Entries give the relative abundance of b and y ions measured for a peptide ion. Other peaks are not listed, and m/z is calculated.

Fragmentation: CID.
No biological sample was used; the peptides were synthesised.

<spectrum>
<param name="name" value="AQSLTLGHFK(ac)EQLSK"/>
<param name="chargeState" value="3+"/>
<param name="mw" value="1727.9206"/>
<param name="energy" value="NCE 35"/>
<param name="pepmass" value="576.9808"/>
<peak_list>
<ion mz="200.103" intensity="7" label="b2"/>
<ion mz="287.135" intensity="2" label="b3"/>
<ion mz="529.785" intensity="1" label="y8^2"/>
<ion mz="558.296" intensity="7" label="y9^2"/>
<ion mz="614.351" intensity="3" label="b6"/>
<ion mz="665.362" intensity="8" label="y11^2"/>
<ion mz="721.904" intensity="20" label="y12^2"/>
<ion mz="765.420" intensity="100" label="y13^2"/>
</peak_list>
</spectrum>

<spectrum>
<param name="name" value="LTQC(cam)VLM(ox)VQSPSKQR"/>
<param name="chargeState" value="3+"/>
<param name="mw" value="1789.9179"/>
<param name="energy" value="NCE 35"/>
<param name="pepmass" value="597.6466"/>
<peak_list>
<ion mz="215.139" intensity="4" label="b2"/>
<ion mz="308.182" intensity="2" label="y5^2"/>
<ion mz="343.198" intensity="2" label="b3"/>
<ion mz="351.698" intensity="5" label="y6^2"/>
<ion mz="415.728" intensity="3" label="y7^2"/>
<ion mz="465.262" intensity="7" label="y8^2"/>
<ion mz="503.228" intensity="4" label="b4"/>
<ion mz="518.305" intensity="2" label="y4"/>
<ion mz="538.779" intensity="15" label="y9^2"/>
<ion mz="615.357" intensity="4" label="y5"/>
<ion mz="644.856" intensity="23" label="y11^2"/>
<ion mz="702.389" intensity="4" label="y6"/>
<ion mz="715.381" intensity="3" label="b6"/>
<ion mz="724.871" intensity="48" label="y12^2"/>
<ion mz="744.881" intensity="1" label="b13^2"/>
<ion mz="788.900" intensity="100" label="y13^2"/>
<ion mz="808.910" intensity="1" label="b14^2"/>
<ion mz="830.448" intensity="5" label="y7"/>
<ion mz="839.424" intensity="18" label="y14^2"/>
<ion mz="862.416" intensity="1" label="b7"/>
<ion mz="929.516" intensity="2" label="y8"/>
</peak_list>
</spectrum>

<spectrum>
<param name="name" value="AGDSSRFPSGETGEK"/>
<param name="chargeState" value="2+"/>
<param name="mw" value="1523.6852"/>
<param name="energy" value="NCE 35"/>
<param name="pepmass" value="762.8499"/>
<peak_list>
<ion mz="331.125" intensity="2" label="b4"/>
<ion mz="333.177" intensity="5" label="y3"/>
<ion mz="434.225" intensity="24" label="y4"/>
<ion mz="546.241" intensity="2" label="b11^2"/>
<ion mz="554.275" intensity="2" label="y10^2"/>
<ion mz="563.267" intensity="1" label="y5"/>
<ion mz="574.258" intensity="12" label="b6"/>
<ion mz="596.765" intensity="1" label="b12^2"/>
<ion mz="597.791" intensity="3" label="y11^2"/>
<ion mz="620.289" intensity="4" label="y6"/>
<ion mz="625.276" intensity="2" label="b13^2"/>
<ion mz="641.307" intensity="100" label="y12^2"/>
<ion mz="689.797" intensity="6" label="b14^2"/>
<ion mz="698.821" intensity="8" label="y13^2"/>
<ion mz="707.321" intensity="3" label="y7"/>
<ion mz="721.326" intensity="19" label="b7"/>
<ion mz="727.331" intensity="4" label="y14^2"/>
<ion mz="804.373" intensity="25" label="y8"/>
<ion mz="818.379" intensity="3" label="b8"/>
<ion mz="905.411" intensity="6" label="b9"/>
<ion mz="951.442" intensity="11" label="y9"/>
<ion mz="962.433" intensity="5" label="b10"/>
<ion mz="1091.475" intensity="37" label="b11"/>
<ion mz="1107.543" intensity="1" label="y10"/>
<ion mz="1192.523" intensity="10" label="b12"/>
<ion mz="1194.575" intensity="2" label="y11"/>
<ion mz="1249.544" intensity="6" label="b13"/>
<ion mz="1378.587" intensity="26" label="b14"/>
<ion mz="1396.634" intensity="6" label="y13"/>
</peak_list>
</spectrum>